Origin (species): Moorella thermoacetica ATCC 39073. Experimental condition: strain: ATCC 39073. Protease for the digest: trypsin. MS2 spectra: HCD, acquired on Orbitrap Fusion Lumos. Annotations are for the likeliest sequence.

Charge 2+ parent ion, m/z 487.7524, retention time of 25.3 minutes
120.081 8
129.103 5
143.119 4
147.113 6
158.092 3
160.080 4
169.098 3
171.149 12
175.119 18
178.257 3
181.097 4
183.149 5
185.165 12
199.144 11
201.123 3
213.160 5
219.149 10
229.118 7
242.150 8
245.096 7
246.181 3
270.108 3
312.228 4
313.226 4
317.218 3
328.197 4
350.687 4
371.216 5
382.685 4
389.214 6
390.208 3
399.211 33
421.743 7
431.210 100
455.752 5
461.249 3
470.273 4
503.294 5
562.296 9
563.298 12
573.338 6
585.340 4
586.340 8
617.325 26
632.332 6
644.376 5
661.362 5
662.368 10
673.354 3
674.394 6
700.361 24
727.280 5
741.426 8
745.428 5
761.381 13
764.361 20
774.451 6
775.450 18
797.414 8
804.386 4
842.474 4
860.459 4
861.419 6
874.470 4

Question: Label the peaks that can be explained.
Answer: y1-NH3 at 158.092 | y1 at 175.119 | a2 at 183.149 | y6-CH4SO 2+ at 350.687 | y6 2+ at 382.685 | y3 at 389.214 | y7-CH4SO 2+ at 399.211 | y7 2+ at 431.210 | prec-CH4SO 2+ at 455.752 | y4-H2O at 470.273 | y5 at 617.325 | y6-CH4SO at 700.361 | y6 at 764.361 | y7-CH4SO at 797.414 | y7 at 861.419

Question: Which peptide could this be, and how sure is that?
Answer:
1. LPM[+15.9949]EVVDR 99%
Probably mixed in: VVLVTAGGTR, charge 2, m/z 486.80; its peaks: b2 at 199.144 | b3 at 312.228 | y4 at 390.208 | y5 at 461.249 | y6 at 562.296 | y7 at 661.362 | y8 at 774.451